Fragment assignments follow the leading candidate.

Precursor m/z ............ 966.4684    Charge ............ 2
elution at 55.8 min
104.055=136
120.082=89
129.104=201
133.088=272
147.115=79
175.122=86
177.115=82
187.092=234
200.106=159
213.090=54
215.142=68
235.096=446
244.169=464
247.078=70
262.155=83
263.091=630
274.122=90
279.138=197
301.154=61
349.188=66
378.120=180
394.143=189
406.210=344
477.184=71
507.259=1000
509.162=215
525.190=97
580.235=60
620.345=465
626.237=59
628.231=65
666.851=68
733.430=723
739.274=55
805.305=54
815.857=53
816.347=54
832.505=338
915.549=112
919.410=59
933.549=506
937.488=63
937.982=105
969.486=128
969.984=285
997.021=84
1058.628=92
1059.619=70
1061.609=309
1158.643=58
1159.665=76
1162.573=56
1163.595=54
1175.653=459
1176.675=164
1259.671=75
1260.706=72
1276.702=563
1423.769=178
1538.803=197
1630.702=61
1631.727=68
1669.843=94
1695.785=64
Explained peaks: 175.12 y1; 262.16 y2; 349.19 y3; 406.21 y4; 507.26 y5; 620.35 y6; 733.43 y7; 832.51 y8; 933.55 y9; 1061.61 y10; 1175.65 y11; 1276.70 y12; 1423.77 y13; 1538.80 y14; 1669.84 y15; 263.09 b2; 509.16 b4; 1259.67 y12-NH3; 739.27 b6-H2O; 235.10 a2; 215.14 internal IT; 247.08 internal MD; 378.12 internal MMD; 525.19 internal MMDF; 104.06 immonium M; 120.08 immonium F
Best hit: MMMDFTNQTVLITGSSR
Probability correct: 99%
PTMs: none
Molecular formula: C80H134N22O27S3
Calculated monoisotopic mass: 1930.8951 Da
Precursor error: +14.0 ppm
Share of listed intensity explained: 64%
Backbone bonds with an ion: 15 of 16
Protein match: 3-oxoacyl-[acyl-carrier protein] reductase (C122C_0885, A0ABM9V3Q7)
Position in protein: 1-17
Measured neutral mass: 1930.922 Da
Order not shown by the fragments: none

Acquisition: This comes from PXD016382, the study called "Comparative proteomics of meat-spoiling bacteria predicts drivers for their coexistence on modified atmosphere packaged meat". Conditions of this sample: material: bacterial cells; medium: meat simulation medium; time: exponential growth phase. Enzymatic digestion was performed using trypsin. Recorded with HCD fragmentation (instrument: Q Exactive HF-X).